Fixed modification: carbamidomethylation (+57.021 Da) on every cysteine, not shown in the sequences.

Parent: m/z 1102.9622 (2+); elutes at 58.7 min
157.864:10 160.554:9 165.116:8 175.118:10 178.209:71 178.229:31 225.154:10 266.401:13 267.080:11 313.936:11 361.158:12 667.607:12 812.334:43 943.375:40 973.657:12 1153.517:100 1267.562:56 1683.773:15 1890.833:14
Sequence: ETMCSSK(+114.04)NPIMSQCFDR, probability 0.90
PTMs: a diglycine remnant of ubiquitin on K7 | Formula: C87H141N27O32S4 | Theoretical neutral mass: 2203.9119 Da | Intensity explained: 54% | Backbone bonds with an ion: 6 of 16 | Organism: Homo sapiens
Peak labels: {"175.118": "y(1)", "812.334": "y(6)", "943.375": "y(7)", "1153.517": "y(9)", "1267.562": "y(10)", "1683.773": "y(13)"}

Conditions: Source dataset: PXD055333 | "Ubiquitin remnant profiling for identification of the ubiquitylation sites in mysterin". Taxonomy: Homo sapiens. Conditions of this sample: strain: HEK293T; material: cells; genotype: mysterin RZ finger mutant (H4509A) overexpression; extract: K-ε-GG ubiquitin remnant peptide enrichment. The proteins were cleaved with trypsin. Mass spectrometer Orbitrap Fusion Lumos, fragmentation HCD.